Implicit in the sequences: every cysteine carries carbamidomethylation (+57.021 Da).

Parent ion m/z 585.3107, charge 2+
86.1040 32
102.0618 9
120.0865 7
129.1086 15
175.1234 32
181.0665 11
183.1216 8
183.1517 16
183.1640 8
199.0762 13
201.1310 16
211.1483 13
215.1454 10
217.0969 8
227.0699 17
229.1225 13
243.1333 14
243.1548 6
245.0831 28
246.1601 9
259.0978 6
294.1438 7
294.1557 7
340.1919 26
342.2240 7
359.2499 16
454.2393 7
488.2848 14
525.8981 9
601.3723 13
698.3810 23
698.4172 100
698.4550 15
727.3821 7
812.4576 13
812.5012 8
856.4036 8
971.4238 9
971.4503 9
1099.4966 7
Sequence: EDLNPLELAR
Reliability: confident, 99%
Modified residues: none; Elemental formula: C50H84N14O18; Intensity explained: 58%; Bond coverage: 8 of 9; Taxon: Helicobacter pylori; Precursor neutral mass: 1168.607 Da
Peak assignments:
86.1040 32 unknown
102.0618 9 unknown
120.0865 7 unknown
129.1086 15 unknown
175.1234 32 y(1)
181.0665 11 unknown
183.1216 8 unknown
183.1517 16 PL-28 internal
183.1640 8 unknown
199.0762 13 unknown
201.1310 16 unknown
211.1483 13 PL internal
215.1454 10 LE-28 internal
217.0969 8 unknown
227.0699 17 b(2)-18
229.1225 13 y(2)-17
243.1333 14 LE internal
243.1548 6 unknown
245.0831 28 b(2)
246.1601 9 y(2)
259.0978 6 unknown
294.1438 7 unknown
294.1557 7 unknown
340.1919 26 PLE internal
342.2240 7 y(3)-17
359.2499 16 y(3)
454.2393 7 NPLE internal
488.2848 14 y(4)
525.8981 9 unknown
601.3723 13 y(5)
698.3810 23 unknown
698.4172 100 y(6)
698.4550 15 unknown
727.3821 7 unknown
812.4576 13 y(7)
812.5012 8 unknown
856.4036 8 unknown
971.4238 9 unknown
971.4503 9 unknown
1099.4966 7 unknown

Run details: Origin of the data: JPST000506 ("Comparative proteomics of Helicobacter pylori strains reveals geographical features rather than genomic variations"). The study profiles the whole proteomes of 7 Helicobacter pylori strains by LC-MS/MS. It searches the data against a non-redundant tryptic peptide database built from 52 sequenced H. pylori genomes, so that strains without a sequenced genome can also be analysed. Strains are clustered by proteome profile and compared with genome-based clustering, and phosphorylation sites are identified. Conditions of this sample: organism: Helicobacter pylori. Digested with trypsin.